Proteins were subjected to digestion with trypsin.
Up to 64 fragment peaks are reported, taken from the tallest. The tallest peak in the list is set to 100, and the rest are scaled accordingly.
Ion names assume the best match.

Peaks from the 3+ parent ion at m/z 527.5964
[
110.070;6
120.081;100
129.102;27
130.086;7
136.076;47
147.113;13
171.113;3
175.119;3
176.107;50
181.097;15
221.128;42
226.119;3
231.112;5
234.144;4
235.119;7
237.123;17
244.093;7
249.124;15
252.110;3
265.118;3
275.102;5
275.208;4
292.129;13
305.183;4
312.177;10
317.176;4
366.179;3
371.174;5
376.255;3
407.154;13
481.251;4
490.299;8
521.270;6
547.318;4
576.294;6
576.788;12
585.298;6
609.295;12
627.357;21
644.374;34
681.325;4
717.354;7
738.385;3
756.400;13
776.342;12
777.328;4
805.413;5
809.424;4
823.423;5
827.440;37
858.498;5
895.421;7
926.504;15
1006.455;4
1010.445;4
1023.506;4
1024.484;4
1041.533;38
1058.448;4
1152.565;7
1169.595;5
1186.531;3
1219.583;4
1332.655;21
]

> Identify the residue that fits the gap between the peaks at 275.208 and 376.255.
The peaks are 101.047 apart, matching threonine (T) with residue mass 101.048.

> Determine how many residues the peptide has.
The peptide is 13 residues long.

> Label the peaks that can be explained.
mz,ion
110.070,immonium H
120.081,immonium F
129.102,y1-H2O
130.086,y1-NH3
136.076,immonium Y
147.113,y1
171.113,internal VA
221.128,a2
231.112,b2-H2O
237.123,internal TY-CO
244.093,internal QD
249.124,b2
252.110,internal HN
265.118,internal TY
275.208,y2
292.129,internal YQ
376.255,y3
407.154,internal YQD
481.251,internal HNTK
490.299,y4
521.270,y9++
576.294,y10-H2O++
576.788,y10-NH3++
585.298,y10++
627.357,y5
717.354,y12++
738.385,y6-H2O
756.400,y6
809.424,y7-H2O
827.440,y7
926.504,y8
1041.533,y9
1152.565,y10-NH3
1169.595,y10
1332.655,y11

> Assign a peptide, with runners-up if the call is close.
- FTYQDVAEHNTKK - high, 99%

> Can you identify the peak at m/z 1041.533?
Assignment for m/z 1041.533: y9, i.e. the last 9 residues (DVAEHNTKK), charge 1+.

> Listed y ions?
y1, y2, y3, y4, y5, y6, y7, y8, y9, y10, y11 and y12.

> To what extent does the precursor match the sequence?
The calculated m/z equals 527.5950; accordingly, the error equals +2.7 ppm.

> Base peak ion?
m/z 120.081 represents immonium F, namely the immonium ion of phenylalanine.